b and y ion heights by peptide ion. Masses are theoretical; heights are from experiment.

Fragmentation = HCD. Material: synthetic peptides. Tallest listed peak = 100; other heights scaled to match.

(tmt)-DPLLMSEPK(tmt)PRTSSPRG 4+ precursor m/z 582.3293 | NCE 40
* 232.14 (2) y2
* 329.19 (8) y3
* 345.20 (100) b1
* 416.23 (4) y4
* 429.23 (9) y8++
* 437.93 (67) y10+++
* 442.25 (46) b2
* 480.94 (2) y11+++
* 503.26 (6) y5
* 509.95 (3) y12+++
* 553.63 (5) y13+++
* 555.33 (80) b3
* 591.33 (4) y14+++
* 604.30 (9) y6
* 607.86 (2) y9++
* 629.02 (2) y15+++
* 656.39 (35) y10++
* 661.37 (16) y16+++
* 666.71 (1) b14+++
* 668.42 (38) b4
* 699.06 (1) b15+++
* 720.91 (3) y11++
* 735.43 (1) b9++
* 764.43 (16) y12++
* 799.46 (7) b5
* 829.95 (17) y13++
* 857.46 (2) y8
* 886.49 (14) b6
* 943.03 (4) y15++
* 991.56 (1) y16++
* 1015.53 (3) b7

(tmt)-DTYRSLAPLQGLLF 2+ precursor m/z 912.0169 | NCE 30
* 279.17 (8) y2
* 345.20 (8) b1
* 518.78 (3) b7++
* 623.85 (5) b9++
* 687.88 (22) b10++
* 716.39 (51) b11++
* 772.94 (100) b12++
* 787.47 (8) y7
* 829.48 (73) b13++
* 965.53 (3) b6
* 1036.56 (16) b7
* 1246.70 (5) b9
* 1374.76 (3) b10
* 1478.84 (3) y13

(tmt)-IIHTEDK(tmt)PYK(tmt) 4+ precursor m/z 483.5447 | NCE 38
* 297.20 (29) b3++
* 318.70 (11) y3++
* 343.25 (65) b1
* 347.73 (13) b4++
* 376.28 (27) y1
* 412.25 (4) b5++
* 432.60 (4) b7+++
* 456.34 (100) b2
* 469.76 (10) b6++
* 492.61 (2) y8+++
* 497.33 (52) y4++
* 539.34 (20) y2
* 554.84 (17) y5++
* 593.40 (10) b3
* 619.36 (21) y6++
* 636.39 (38) y3
* 648.39 (3) b7++
* 669.89 (24) y7++
* 738.42 (1) y8++
* 938.51 (3) b6

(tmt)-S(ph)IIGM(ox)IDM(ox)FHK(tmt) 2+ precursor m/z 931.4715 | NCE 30
* 376.28 (100) y1
* 397.17 (59) b1
* 513.33 (46) y2
* 623.34 (54) b3
* 660.40 (19) y3
* 680.36 (9) b4
* 807.44 (48) y4
* 922.47 (77) y5
* 940.48 (9) b6
* 1035.55 (12) y6
* 1055.50 (22) b7
* 1239.61 (27) y8
* 1352.69 (12) y9
* 1465.77 (9) y10

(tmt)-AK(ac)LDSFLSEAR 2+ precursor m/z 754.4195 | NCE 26
* 175.12 (41) y1
* 246.16 (44) y2
* 301.21 (27) b1
* 375.20 (3) y3
* 462.23 (6) y4
* 467.27 (4) b6++
* 471.31 (24) b2
* 523.81 (9) b7++
* 567.32 (6) b8++
* 575.31 (5) y5
* 584.40 (13) b3
* 699.42 (100) b4
* 722.38 (7) y6
* 786.46 (18) b5
* 809.42 (90) y7
* 924.44 (15) y8
* 933.52 (14) b6
* 1037.53 (11) y9
* 1046.61 (15) b7
* 1133.64 (4) b8
* 1207.63 (15) y10
* 1262.68 (17) b9
* 1333.72 (10) b10

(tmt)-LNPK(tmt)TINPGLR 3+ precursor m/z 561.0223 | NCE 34
* 175.12 (40) y1
* 343.25 (20) b1
* 457.30 (20) b2
* 506.83 (20) b5++
* 563.37 (40) b6++
* 612.88 (60) y9++
* 620.39 (100) b7++
* 669.91 (60) y10++
* 697.43 (60) b9++
* 753.97 (40) b10++

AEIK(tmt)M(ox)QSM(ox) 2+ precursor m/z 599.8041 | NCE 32
* 166.05 (73) y1
* 201.09 (55) b2
* 253.09 (88) y2
* 336.22 (10) b4++
* 381.14 (10) y3
* 409.74 (9) b5++
* 473.77 (11) b6++
* 499.76 (15) y6++
* 517.28 (14) b7++
* 528.18 (17) y4
* 671.43 (100) b4
* 818.46 (38) b5
* 885.44 (30) y5
* 946.52 (42) b6
* 998.52 (5) y6
* 1033.55 (16) b7

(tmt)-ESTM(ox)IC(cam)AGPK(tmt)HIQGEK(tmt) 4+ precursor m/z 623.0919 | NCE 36
* 359.21 (12) b1
* 376.28 (38) y1
* 402.24 (8) y5++
* 446.24 (4) b2
* 465.62 (12) y8+++
* 470.77 (8) y6++
* 484.63 (12) y9+++
* 505.32 (12) y2
* 508.31 (8) y10+++
* 547.29 (25) b3
* 561.65 (12) y11+++
* 562.34 (79) y3
* 562.96 (42) b11+++
* 599.35 (8) y12+++
* 643.34 (17) b13+++
* 649.40 (12) y7++
* 690.40 (100) y4
* 694.33 (50) b4
* 697.93 (33) y8++
* 726.44 (58) y9++
* 761.96 (50) y10++
* 775.41 (17) b10++
* 803.48 (29) y5
* 807.41 (29) b5
* 841.97 (46) y11++
* 898.52 (12) y12++
* 940.54 (12) y6
* 967.44 (4) b6
* 1038.48 (4) b7
* 1095.50 (4) b8

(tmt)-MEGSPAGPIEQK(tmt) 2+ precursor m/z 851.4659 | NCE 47
* 361.21 (100) b1
* 376.28 (70) y1
* 490.25 (93) b2
* 504.33 (38) y2
* 547.27 (73) b3
* 633.38 (33) y3
* 634.31 (84) b4
* 731.36 (10) b5
* 802.40 (26) b6
* 843.51 (12) y5
* 859.42 (34) b7
* 900.54 (15) y6
* 971.57 (4) y7
* 1068.63 (6) y8

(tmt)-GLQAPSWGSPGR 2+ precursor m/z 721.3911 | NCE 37
* 175.12 (40) y1
* 287.19 (51) b1
* 329.19 (39) y3
* 400.28 (47) b2
* 416.23 (11) y4
* 473.25 (14) y5
* 528.33 (100) b3
* 599.37 (80) b4
* 659.33 (9) y6
* 696.42 (4) b5
* 746.36 (7) y7
* 783.46 (28) b6
* 843.41 (59) y8
* 914.45 (29) y9
* 969.54 (6) b7
* 1026.56 (14) b8
* 1042.51 (12) y10
* 1113.59 (13) b9
* 1155.59 (8) y11

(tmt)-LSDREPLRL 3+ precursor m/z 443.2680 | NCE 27
* 132.10 (5) y1
* 249.67 (11) y4++
* 288.20 (4) y2
* 343.25 (9) b1
* 351.21 (38) b4++
* 392.25 (100) y6++
* 415.73 (45) b5++
* 430.29 (12) b2
* 464.26 (11) b6++
* 493.27 (6) y8++
* 498.34 (63) y4
* 520.80 (27) b7++
* 545.31 (76) b3
* 627.38 (19) y5

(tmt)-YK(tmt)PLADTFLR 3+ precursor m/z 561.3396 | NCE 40
* 175.12 (81) y1
* 288.20 (5) y2
* 375.75 (36) b2++
* 393.23 (23) b1
* 424.28 (3) b3++
* 435.27 (4) y3
* 480.82 (18) b4++
* 516.34 (14) b5++
* 536.32 (79) y4
* 573.85 (100) b6++
* 624.37 (41) b7++
* 645.39 (11) y9++
* 651.35 (6) y5
* 697.91 (12) b8++
* 722.38 (7) y6
* 750.49 (3) b2
* 754.45 (11) b9++
* 835.47 (5) y7
* 932.52 (29) y8

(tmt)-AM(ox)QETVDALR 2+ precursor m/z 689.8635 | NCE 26
* 175.12 (34) y1
* 288.20 (2) y2
* 301.21 (13) b1
* 359.24 (100) y3
* 448.24 (4) b2
* 474.27 (3) y4
* 573.34 (2) y5
* 576.30 (3) b3
* 674.38 (12) y6
* 705.34 (8) b4
* 803.43 (3) y7
* 806.39 (4) b5
* 905.46 (5) b6
* 931.48 (5) y8
* 1020.49 (42) b7
* 1078.52 (4) y9
* 1091.52 (9) b8
* 1204.61 (9) b9

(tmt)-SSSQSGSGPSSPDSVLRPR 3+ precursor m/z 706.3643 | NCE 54
* 175.12 (81) y1
* 272.17 (64) y2
* 317.20 (70) b1
* 364.23 (13) y6++
* 404.23 (86) b2
* 491.27 (100) b3
* 541.36 (6) y4
* 619.32 (73) b4
* 706.36 (32) b5
* 727.46 (6) y6
* 763.38 (30) b6
* 850.41 (18) b7
* 907.43 (16) b8
* 939.54 (3) y8